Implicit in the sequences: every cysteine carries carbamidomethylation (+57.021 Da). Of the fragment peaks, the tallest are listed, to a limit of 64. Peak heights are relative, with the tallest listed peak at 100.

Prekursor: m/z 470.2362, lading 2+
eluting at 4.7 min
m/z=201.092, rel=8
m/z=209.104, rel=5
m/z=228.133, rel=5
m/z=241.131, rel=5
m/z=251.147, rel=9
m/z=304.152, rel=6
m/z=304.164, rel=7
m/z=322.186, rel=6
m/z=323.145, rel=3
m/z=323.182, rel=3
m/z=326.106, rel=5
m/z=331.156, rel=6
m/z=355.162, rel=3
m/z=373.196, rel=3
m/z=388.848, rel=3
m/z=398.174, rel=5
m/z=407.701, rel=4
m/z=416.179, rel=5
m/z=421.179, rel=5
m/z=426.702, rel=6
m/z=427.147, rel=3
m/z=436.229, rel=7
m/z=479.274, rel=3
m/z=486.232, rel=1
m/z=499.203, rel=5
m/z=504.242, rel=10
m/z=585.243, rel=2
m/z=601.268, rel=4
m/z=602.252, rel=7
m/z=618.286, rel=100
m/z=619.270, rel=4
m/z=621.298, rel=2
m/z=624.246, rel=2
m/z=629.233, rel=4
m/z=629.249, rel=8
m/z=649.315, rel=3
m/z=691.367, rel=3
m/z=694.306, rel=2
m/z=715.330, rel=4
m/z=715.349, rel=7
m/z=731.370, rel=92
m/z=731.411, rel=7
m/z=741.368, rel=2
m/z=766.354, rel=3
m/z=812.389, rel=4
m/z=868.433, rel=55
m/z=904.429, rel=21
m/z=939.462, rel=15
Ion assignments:
m/z 209.104: b2
m/z 228.133: internal LN
m/z 304.164: y2
m/z 322.186: b3
m/z 416.179: y3-NH3
m/z 436.229: b4
m/z 486.232: y4-H2O
m/z 504.242: y4
m/z 601.268: y5-NH3
m/z 618.286: y5
m/z 731.370: y6
m/z 868.433: y7
m/z 939.462: precursor
Top hit: AHLNAEER
Reliability: 99%
Elemental formula: C38H62N14O14; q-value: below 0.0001; Species: Brucella abortus; Stretches of unproven order: A5-E6, E7-R8

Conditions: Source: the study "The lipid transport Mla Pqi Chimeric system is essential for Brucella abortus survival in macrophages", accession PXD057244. Organism(s): Brucella abortus. The study characterises Mpc, a lipid transport complex with homology to the Mla and Pqi systems, in Brucella abortus, looking at its roles in envelope stress tolerance, macrophage survival and outer membrane vesicle lipid composition. This proteomics dataset is a Strep-tag pull-down of MpcA from a strain carrying chromosomal MpcA-StrepTag, used to identify its interaction partners. Proteins were proteolysed with trypsin. Data acquired on timsTOF Pro.